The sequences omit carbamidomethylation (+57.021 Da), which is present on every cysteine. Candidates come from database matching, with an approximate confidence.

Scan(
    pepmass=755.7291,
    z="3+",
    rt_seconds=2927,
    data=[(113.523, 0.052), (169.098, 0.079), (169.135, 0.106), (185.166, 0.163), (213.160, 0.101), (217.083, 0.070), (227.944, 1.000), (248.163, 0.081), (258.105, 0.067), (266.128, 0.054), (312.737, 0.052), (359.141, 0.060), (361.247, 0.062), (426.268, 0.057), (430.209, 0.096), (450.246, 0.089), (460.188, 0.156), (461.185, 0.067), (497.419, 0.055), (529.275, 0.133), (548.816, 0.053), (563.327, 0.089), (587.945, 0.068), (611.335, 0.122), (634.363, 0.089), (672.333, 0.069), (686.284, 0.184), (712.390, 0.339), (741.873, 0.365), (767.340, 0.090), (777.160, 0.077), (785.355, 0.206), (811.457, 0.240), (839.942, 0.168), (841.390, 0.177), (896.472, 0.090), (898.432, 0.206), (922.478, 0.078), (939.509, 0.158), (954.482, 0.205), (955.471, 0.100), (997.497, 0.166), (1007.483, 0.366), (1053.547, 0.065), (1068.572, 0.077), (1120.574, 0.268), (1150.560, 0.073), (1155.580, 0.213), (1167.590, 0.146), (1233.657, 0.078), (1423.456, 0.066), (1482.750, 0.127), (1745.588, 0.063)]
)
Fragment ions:
| m/z | ion |
|---|---|
| 185.166 | a2 |
| 213.160 | b2 |
| 248.163 | y2 |
| 359.141 | int. PNM(ox) |
| 361.247 | y3 |
| 460.188 | int. PNM(ox)T |
| 611.335 | y5 |
| 672.333 | b6 |
| 686.284 | int. PNM(ox)TPE |
| 712.390 | y6 |
| 811.457 | y7 |
| 898.432 | b8 |
| 922.478 | y8-17 |
| 939.509 | y8 |
| 997.497 | b9 |
| 1068.572 | y9 |
| 1155.580 | y10 |
Assignment: LVPNM(ox)TPEVISEQVTSYLTK - 0.99
Modified residues: oxidation on M5 | Intensity explained: 33% | Source protein: Cytosolic non-specific dipeptidase (CNDP2, A0A0P6J1L6) | Protein positions: 344-363 | Organism: Heterocephalus glaber

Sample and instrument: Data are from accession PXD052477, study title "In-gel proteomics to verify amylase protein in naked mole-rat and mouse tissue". Species listed for the study: Mus musculus and Heterocephalus glaber. Experimental condition: extract: in-gel tryptic digest. Digestion enzyme: trypsin. Fragmentation was carried out by HCD, with Orbitrap Exploris 480 as the instrument.